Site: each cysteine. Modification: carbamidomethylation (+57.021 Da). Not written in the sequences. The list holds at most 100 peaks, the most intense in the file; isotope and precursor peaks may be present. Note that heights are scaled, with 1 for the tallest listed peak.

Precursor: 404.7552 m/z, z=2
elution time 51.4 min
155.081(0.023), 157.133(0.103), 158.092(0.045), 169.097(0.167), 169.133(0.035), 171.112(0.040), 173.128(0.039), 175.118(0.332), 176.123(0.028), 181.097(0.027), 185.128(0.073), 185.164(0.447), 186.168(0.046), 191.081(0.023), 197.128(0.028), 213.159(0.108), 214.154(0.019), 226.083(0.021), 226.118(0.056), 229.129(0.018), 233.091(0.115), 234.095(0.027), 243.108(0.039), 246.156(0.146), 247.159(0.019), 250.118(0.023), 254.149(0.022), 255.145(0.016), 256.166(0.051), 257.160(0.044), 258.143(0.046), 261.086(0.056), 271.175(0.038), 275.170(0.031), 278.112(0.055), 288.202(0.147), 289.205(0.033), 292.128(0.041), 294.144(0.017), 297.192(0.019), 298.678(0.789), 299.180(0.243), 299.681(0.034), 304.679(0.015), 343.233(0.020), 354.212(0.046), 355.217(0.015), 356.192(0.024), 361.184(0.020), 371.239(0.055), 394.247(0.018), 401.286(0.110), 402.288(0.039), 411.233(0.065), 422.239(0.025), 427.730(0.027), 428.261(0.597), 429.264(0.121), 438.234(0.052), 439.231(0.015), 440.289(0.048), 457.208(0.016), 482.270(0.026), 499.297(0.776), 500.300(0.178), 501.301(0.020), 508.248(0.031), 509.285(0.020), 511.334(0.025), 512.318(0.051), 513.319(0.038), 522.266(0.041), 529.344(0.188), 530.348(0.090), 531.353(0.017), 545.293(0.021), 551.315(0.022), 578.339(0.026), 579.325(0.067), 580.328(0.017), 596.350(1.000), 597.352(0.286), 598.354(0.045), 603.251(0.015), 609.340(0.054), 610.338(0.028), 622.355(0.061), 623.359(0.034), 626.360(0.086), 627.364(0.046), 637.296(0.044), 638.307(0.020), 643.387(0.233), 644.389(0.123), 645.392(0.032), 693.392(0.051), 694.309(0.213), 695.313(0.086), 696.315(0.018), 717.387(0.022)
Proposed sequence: VLPAGPVR
P(correct): 99%
Mods: none; Chemical formula: C37H65N11O9; Calculated mass: 807.4967 Da; Mass error: -1.0 ppm; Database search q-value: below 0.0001; Species: Ruegeria pomeroyi; Residues whose order the peaks leave open: V1-L2, P6-V7
Assignments:
internal GP 155.08
y1-NH3 158.09
internal PA 169.10
internal PV-CO 169.13
y1 175.12
y1 iso1 176.12
a2 185.16
a2 iso1 186.17
internal PV 197.13
b2 213.16
internal PAG 226.12
internal GPV 254.15
y2-NH3 257.16
y6²⁺ 298.68
y6²⁺ iso1 299.18
y6²⁺ iso2 299.68
y3-NH3 354.21
y3-NH3 iso1 355.22
y3 371.24
y4-NH3 411.23
internal PAGPV 422.24
y4 428.26
y4 iso1 429.26
y5-NH3 482.27
y5 499.30
y5 iso1 500.30
y5 iso2 501.30
y6-NH3 579.33
y6-NH3 iso1 580.33
y6 596.35
y6 iso1 597.35
y6 iso2 598.35

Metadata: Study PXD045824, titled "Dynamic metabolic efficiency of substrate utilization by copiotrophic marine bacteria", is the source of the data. Species in the dataset: Alteromonas macleodii and Ruegeria pomeroyi DSS-3. Protein extracts, tryptic digest; trap and C18 Reprosil-Gold nanoLC column, 190 min formic acid/acetonitrile gradient; Orbitrap Fusion, orbitrap MS1 at 240000 resolution, data-dependent ion-trap MS/MS, label-free. Conditions of this sample: strain: DSS-3; material: cells; medium: acetate. The proteins were cleaved with trypsin. The instrument was Orbitrap Fusion.